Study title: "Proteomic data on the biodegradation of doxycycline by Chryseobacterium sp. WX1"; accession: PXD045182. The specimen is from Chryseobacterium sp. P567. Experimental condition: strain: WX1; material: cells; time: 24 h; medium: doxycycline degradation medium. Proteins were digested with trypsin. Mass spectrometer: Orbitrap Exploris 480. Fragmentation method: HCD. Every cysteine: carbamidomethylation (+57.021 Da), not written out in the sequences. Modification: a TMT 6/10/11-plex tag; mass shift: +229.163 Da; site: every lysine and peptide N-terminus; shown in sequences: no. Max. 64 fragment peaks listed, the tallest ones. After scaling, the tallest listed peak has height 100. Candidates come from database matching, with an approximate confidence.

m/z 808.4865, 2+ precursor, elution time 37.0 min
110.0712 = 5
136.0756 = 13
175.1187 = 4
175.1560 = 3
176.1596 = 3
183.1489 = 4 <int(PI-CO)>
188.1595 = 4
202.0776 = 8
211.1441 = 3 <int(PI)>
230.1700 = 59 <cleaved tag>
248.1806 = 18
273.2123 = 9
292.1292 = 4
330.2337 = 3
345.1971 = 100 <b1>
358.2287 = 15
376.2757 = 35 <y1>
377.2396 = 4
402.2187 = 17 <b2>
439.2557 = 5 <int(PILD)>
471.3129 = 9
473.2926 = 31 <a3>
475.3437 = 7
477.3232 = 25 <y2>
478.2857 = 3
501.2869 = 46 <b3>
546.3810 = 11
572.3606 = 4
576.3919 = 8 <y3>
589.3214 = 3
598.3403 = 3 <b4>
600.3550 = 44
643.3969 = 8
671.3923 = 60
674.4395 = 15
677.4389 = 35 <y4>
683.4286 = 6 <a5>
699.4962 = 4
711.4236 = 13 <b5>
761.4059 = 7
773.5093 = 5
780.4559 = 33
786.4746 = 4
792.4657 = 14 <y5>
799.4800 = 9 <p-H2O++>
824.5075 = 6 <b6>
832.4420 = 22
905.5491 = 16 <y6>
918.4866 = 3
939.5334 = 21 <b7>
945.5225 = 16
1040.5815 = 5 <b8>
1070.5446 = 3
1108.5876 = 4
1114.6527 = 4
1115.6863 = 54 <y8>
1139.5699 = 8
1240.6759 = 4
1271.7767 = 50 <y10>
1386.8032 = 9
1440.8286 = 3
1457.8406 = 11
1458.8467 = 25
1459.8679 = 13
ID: N[Deamidated]GVPILDTVTK - 99%
Chemical formula: C67[13C]8H128N14[15N]2O22
Calculated mass: 1614.9598 Da
Error: -0.8 ppm
Bond coverage: 10 of 10
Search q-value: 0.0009
Neutral mass: 1614.958 Da
Order not fixed by the main ion series: none